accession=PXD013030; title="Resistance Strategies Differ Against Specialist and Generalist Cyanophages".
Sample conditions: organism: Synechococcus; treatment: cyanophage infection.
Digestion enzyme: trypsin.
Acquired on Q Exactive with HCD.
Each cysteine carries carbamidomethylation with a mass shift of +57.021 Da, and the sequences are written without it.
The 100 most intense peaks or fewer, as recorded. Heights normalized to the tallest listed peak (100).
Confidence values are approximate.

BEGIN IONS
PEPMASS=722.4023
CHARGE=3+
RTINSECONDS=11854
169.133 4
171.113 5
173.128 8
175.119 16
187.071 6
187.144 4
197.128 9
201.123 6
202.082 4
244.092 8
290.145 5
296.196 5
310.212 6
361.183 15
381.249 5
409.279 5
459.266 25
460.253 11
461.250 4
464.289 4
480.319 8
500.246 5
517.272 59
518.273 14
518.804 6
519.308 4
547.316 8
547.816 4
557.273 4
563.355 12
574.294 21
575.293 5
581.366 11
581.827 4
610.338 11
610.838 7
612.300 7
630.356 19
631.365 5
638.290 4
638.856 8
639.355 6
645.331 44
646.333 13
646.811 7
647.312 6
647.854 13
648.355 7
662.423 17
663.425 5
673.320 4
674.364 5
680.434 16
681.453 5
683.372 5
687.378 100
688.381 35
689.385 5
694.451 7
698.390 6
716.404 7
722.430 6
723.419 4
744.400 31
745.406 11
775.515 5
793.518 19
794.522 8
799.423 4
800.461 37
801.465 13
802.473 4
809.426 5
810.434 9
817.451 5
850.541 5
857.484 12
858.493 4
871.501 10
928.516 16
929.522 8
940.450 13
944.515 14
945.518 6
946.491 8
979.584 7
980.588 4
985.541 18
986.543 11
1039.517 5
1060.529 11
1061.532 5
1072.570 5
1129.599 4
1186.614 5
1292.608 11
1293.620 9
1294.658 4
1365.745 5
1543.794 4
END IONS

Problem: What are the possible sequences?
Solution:
- VPVIATVIGEGGSGGALGIGVADR (98%)

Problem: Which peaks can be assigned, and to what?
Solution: y1 (175.119) | y2 (290.145) | y3 (361.183) | y4 (460.253) | y5 (517.272) | y6 (630.356) | y7 (687.378) | y8 (800.461) | y9 (871.501) | y10 (928.516) | y11 (985.541) | y12 (1072.570) | y13 (1129.599) | y14 (1186.614) | b2 (197.128) | b3 (296.196) | b4 (409.279) | b5 (480.319) | b6 (581.366) | b7 (680.434) | b8 (793.518) | b9 (850.541) | b10 (979.584) | b16 (1365.745) | y5-17 (500.246) | b6-18 (563.355) | b7-18 (662.423) | b8-18 (775.515) | a2 (169.133) | precursor-18(3+) (716.404) | int. IG (171.113) | int. TV-28 (173.128) | int. GE (187.071) | int. TV (201.123) | int. GGS (202.082) | int. GEG (244.092) | int. PVI (310.212) | int. PVIA (381.249) | y5 13C (518.273) | y6 13C (631.365) | b7-18 13C (663.425) | y7 13C (688.381) | y7 13C2 (689.385) | b8 13C (794.522) | y8 13C (801.465) | y8 13C2 (802.473) | y10 13C (929.522) | b10 13C (980.588) | y11 13C (986.543)
Further peaks fit a co-eluting peptide: TPFLGTVTENYSLVADGGIGR (3+, m/z 723.04): y5 (459.266) | y6 (574.294) | y7 (645.331) | y8 (744.400) | y9 (857.484) | y10 (944.515) | b9 (946.491) | b10 (1060.529)